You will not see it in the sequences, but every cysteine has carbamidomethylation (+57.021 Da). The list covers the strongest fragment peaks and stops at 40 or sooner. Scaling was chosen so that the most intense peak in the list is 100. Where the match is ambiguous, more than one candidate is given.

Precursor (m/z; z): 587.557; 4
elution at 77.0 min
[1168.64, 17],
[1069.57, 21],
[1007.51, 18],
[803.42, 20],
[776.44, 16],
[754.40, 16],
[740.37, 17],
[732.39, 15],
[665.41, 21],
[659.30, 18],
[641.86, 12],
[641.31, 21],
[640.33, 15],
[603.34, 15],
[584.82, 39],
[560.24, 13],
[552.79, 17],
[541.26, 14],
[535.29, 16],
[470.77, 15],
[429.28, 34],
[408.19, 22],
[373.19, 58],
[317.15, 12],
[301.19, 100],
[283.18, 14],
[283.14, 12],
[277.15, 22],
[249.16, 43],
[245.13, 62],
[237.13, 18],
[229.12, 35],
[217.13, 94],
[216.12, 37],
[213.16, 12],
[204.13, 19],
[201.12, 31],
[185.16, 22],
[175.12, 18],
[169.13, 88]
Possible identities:
  LMVEGEPFYIVEFQHVKPGK 90%
Modifications: none
Elemental formula: C111H167N25O29S
Explained intensity: 62%
Observed mass: 2346.199 Da
Peaks accounted for:
[1168.64, 17] "y10+",
[1069.57, 21] "y9+",
[1007.51, 18] "n/a",
[803.42, 20] "n/a",
[776.44, 16] "y7-NH3+",
[754.40, 16] "n/a",
[740.37, 17] "n/a",
[732.39, 15] "n/a",
[665.41, 21] "y6+",
[659.30, 18] "b6+",
[641.86, 12] "n/a",
[641.31, 21] "n/a",
[640.33, 15] "n/a",
[603.34, 15] "n/a",
[584.82, 39] "y10++",
[560.24, 13] "n/a",
[552.79, 17] "n/a",
[541.26, 14] "n/a",
[535.29, 16] "y9++",
[470.77, 15] "y8++",
[429.28, 34] "y4+",
[408.19, 22] "internal PFY",
[373.19, 58] "n/a",
[317.15, 12] "n/a",
[301.19, 100] "y3+",
[283.18, 14] "y3-H2O+",
[283.14, 12] "n/a",
[277.15, 22] "internal YI",
[249.16, 43] "internal YI-CO",
[245.13, 62] "b2+",
[237.13, 18] "internal HV",
[229.12, 35] "internal VE",
[217.13, 94] "a2+",
[216.12, 37] "n/a",
[213.16, 12] "internal IV",
[204.13, 19] "y2+",
[201.12, 31] "internal VE-CO",
[185.16, 22] "internal IV-CO",
[175.12, 18] "n/a",
[169.13, 88] "n/a"

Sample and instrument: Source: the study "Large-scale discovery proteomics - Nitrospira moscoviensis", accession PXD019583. Taxonomy: Nitrospira moscoviensis. Recorded for this sample: run type: fraction series; strain: M-1; genome: NZ_CP011801.1; material: cells; medium: NOB mineral salts medium with nitrite; setting: membrane bioreactor, steady state; extract: soluble protein fraction, high pH reversed-phase fractionated; fraction: high pH fraction 6. Protease used: trypsin. The mass spectrometer used for acquisition was Q Exactive.